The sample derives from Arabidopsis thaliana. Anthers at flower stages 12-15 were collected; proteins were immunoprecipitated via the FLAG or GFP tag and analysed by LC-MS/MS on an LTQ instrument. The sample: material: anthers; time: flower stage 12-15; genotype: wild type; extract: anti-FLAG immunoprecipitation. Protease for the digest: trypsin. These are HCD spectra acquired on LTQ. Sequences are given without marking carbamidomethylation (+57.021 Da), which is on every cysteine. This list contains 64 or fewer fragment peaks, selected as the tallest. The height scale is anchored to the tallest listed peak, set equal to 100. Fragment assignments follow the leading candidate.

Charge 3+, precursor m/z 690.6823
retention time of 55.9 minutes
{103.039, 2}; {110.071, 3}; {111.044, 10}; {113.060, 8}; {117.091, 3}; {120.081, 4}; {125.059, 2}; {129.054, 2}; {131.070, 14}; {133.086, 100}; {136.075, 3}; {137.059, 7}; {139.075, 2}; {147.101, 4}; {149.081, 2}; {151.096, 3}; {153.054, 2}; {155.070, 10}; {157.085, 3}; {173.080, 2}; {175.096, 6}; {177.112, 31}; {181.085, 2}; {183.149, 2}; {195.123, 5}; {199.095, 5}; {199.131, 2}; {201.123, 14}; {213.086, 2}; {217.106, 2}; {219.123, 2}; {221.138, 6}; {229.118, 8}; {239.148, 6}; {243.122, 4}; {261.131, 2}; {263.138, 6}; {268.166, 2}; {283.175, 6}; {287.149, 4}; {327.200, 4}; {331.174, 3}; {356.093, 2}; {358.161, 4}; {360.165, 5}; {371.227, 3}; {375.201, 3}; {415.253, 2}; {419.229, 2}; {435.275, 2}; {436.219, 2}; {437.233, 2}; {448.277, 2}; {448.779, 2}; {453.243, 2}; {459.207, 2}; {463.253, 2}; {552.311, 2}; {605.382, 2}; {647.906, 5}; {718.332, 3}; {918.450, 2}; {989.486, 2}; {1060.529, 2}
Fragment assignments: 110.07 [H immonium] | 120.08 [F immonium] | 201.12 [a2] | 229.12 [b2] | 358.16 [b3] | 360.17 [y3] | 459.21 [b4] | 718.33 [y6] | 918.45 [y8] | 989.49 [y9] | 1060.53 [y10]
Best candidate: DLETPGLANVAATVMNLHGF - 0.45 / DIETPGLANVAATVMNLHGF - 0.45
Neutral mass: 2069.025 Da